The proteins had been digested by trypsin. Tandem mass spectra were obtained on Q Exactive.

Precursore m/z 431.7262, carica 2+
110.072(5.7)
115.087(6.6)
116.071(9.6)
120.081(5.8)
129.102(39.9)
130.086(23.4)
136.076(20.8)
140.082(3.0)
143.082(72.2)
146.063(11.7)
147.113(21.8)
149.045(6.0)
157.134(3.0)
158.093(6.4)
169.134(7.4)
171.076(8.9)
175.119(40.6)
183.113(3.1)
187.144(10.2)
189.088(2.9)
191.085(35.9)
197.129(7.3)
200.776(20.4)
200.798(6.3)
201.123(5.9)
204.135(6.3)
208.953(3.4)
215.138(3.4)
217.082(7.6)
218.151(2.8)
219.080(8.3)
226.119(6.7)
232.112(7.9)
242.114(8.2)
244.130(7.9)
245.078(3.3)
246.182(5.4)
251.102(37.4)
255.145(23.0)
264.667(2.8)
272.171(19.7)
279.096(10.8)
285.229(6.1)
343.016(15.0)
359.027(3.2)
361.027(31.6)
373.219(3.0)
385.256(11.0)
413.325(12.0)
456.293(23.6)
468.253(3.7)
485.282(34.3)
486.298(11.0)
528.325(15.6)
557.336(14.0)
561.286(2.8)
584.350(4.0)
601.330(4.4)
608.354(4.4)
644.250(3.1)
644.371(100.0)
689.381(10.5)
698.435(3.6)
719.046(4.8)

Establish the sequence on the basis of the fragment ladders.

Precursor m/z = 431.7262, charge = 2+, neutral mass = 861.438 Da.

Start at 19.018 (water plus a proton) and follow the y series from the C-terminus:
y1 175.119: +156.101 = R
y2 272.171: +97.052 = P
y3 385.256: +113.085 = L/I
y4 456.293: +71.037 = A
y5 557.336: +101.043 = T
y6 644.371: +87.035 = S
What remains between the final y ion and the whole peptide (MH+)? 218.07 = possibly A + M(+15.99), or M + S (order not shown)

These singly charged ions give only part of the sequence: <gap 218.07>STALPR. L is written for L/I.

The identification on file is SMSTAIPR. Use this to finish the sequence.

218.07 Da is SM, whose residues add up to 218.073.
The peptide's calculated mass is 861.438 Da.

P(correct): 0.99
Fragment assignments:
158.093	y(1)-NH3
175.119	y(1)
191.085	a(2)
219.080	b(2)
255.145	y(2)-NH3
272.171	y(2)
385.256	y(3)
456.293	y(4)
557.336	y(5)
644.371	y(6)